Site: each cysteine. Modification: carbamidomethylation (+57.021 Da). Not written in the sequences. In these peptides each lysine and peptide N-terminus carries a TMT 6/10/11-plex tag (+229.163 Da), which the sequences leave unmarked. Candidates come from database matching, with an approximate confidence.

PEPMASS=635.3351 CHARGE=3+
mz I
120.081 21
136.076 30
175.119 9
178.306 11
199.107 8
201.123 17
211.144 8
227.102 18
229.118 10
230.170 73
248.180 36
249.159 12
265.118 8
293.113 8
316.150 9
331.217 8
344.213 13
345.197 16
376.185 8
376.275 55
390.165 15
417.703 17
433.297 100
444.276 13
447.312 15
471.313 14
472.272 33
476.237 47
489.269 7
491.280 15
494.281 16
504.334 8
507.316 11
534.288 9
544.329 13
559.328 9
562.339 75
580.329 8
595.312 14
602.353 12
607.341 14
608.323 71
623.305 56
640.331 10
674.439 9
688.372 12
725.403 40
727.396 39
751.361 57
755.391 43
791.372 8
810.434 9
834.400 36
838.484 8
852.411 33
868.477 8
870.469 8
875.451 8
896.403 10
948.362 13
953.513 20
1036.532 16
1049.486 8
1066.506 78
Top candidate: DMFQTVDLYEGK - 0.99
PTMs: only the fixed ones
Formula: C80[13C]8H136N16[15N]2O26S
Calculated mass: 1902.9803 Da
Precursor error: +1.7 ppm
Bonds covered: 11 of 11
Source protein: Transgelin (Tagln, P37804)
Protein positions: 110-121
Organism: Mus musculus
Termini: one end was not made by the enzyme
Residues whose order the peaks leave open: none
Assigned peaks: 376.275 = y1, 433.297 = y2, 562.339 = y3, 725.403 = y4, 838.484 = y5, 953.513 = y6, 345.197 = b1, 476.237 = b2, 623.305 = b3, 751.361 = b4, 852.411 = b5, 1066.506 = b7, 544.329 = y3-H2O, 834.400 = b5-H2O, 1049.486 = b7-NH3, 595.312 = a3, 201.123 = TV internal, 229.118 = DL internal, 265.118 = YE-CO internal, 293.113 = YE internal, 316.150 = TVD internal, 120.081 = imm F, 136.076 = imm Y, 230.170 = intact tag

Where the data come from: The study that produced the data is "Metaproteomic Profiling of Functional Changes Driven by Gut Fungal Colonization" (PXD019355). Species of origin: Mus musculus. Digestion: trypsin. Fragmentation: HCD; instrument: Orbitrap Fusion Lumos.